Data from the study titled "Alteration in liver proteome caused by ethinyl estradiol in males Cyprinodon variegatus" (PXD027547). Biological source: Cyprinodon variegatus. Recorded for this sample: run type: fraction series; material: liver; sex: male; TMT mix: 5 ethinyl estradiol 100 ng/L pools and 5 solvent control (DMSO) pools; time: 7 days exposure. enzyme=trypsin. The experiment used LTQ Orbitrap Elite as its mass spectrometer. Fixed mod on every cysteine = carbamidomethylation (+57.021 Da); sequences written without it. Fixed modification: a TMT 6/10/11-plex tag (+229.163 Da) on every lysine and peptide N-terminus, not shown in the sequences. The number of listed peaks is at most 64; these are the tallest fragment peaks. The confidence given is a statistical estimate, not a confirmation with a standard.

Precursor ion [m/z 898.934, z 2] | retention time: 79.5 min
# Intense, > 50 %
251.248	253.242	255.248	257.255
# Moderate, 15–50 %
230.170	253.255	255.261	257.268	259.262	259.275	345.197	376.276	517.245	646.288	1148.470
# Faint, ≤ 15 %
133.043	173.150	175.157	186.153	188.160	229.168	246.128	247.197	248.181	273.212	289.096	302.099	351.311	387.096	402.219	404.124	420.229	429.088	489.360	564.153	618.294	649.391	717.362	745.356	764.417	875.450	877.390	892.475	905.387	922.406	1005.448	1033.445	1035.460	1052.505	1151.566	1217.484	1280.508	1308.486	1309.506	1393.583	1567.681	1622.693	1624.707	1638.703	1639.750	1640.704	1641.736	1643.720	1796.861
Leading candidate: DGDEVCQDCIK (almost certain, 99%)
Modifications: only the fixed ones
Share of listed intensity explained: 34%
Bond coverage: 10 of 10
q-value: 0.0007
Species: Cyprinodon variegatus
Neutral mass: 1795.853 Da
Peak assignments:
133.043 → immonium C(cam)
230.170 → tag ion
302.099 → int(GDE)
345.197 → b1
376.276 → y1
402.219 → b2
404.124 → int(CQD)
489.360 → y2
517.245 → b3
564.153 → int(CQDC)
618.294 → a4
646.288 → b4
649.391 → y3
717.362 → a5
745.356 → b5
764.417 → y4
875.450 → y5-NH3
877.390 → a6
892.475 → y5
905.387 → b6
1005.448 → a7
1033.445 → b7
1052.505 → y6
1148.470 → b8
1151.566 → y7
1796.861 → parent